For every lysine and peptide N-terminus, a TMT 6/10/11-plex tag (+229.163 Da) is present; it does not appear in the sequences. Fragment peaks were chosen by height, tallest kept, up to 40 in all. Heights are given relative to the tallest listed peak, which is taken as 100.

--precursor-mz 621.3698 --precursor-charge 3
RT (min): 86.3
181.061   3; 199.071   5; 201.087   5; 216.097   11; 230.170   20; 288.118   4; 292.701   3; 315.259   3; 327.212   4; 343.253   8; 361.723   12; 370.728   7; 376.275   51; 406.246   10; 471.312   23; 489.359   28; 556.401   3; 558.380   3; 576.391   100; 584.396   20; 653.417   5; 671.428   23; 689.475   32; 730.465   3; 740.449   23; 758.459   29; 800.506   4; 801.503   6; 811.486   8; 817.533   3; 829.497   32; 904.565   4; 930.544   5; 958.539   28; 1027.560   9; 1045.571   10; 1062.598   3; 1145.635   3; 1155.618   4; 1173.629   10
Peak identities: 376.275 = y(1); 489.359 = y(2); 576.391 = y(3); 689.475 = y(4); 817.533 = y(5); 904.565 = y(6); 343.253 = b(1); 471.312 = b(2); 584.396 = b(3); 671.428 = b(4); 758.459 = b(5); 829.497 = b(6); 958.539 = b(7); 1045.571 = b(8); 1173.629 = b(9); 558.380 = y(3)-H2O; 800.506 = y(5)-NH3; 653.417 = b(4)-H2O; 740.449 = b(5)-H2O; 811.486 = b(6)-H2O; 1027.560 = b(8)-H2O; 1155.618 = b(9)-H2O; 315.259 = a(1); 556.401 = a(3); 730.465 = a(5); 801.503 = a(6); 930.544 = a(7); 1145.635 = a(9); 201.087 = int. AE; 216.097 = int. SQ; 288.118 = int. SAE; 230.170 = whole tag
Candidates, best first: {"LQLSSAESQISLK": 0.99}
Modifications: only the fixed ones | Chemical formula: C76[13C]8H146N18[15N]2O26 | Calculated monoisotopic mass: 1861.0926 Da | Matched intensity: 92% | Bond coverage: 12 of 12 | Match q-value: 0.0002 | Organism: Drosophila melanogaster | Residues the ladder does not order: none

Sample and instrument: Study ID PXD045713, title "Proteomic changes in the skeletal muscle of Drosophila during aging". Species sampled: Drosophila melanogaster. Conditions of this sample: run type: fraction series; strain: w1118; material: thorax (skeletal muscle), male; mixed conditions: age 1 week and 8 weeks; fraction: 1. The protease here was trypsin. The measurements used Orbitrap Fusion as the mass spectrometer and HCD for fragmentation.